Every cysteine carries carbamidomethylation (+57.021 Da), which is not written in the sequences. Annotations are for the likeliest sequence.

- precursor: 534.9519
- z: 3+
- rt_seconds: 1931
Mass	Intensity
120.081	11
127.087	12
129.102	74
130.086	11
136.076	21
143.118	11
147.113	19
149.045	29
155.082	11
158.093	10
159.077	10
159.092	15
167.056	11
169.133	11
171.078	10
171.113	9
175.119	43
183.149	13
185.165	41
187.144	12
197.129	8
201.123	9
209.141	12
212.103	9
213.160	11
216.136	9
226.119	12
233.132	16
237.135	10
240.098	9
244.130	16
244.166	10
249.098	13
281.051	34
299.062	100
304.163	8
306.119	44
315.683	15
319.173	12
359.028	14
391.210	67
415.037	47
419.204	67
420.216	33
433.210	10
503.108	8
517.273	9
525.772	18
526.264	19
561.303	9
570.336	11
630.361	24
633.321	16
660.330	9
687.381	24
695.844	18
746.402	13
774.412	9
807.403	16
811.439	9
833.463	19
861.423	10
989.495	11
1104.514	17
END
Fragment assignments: 175.12 is y1, 304.16 is y2, 433.21 is y3, 633.32 is y5, 746.40 is y6, 861.42 is y7, 989.50 is y8, 1104.51 is y9, 660.33 is y11++, 695.84 is y12++, 213.16 is b2, 158.09 is y1-NH3, 420.22 is b8-H2O++, 185.17 is a2
Possible sequences:
1. IVASKDQDLTVEER, 0.99
Mass error: +4.9 ppm
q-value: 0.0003
Order not shown by the fragments: I1-V2, S4-K5, T10-V11

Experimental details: organism=Sporothrix sp. Proteins were cut into peptides with trypsin. The instrument was Orbitrap Exploris 480, and the fragmentation method was HCD.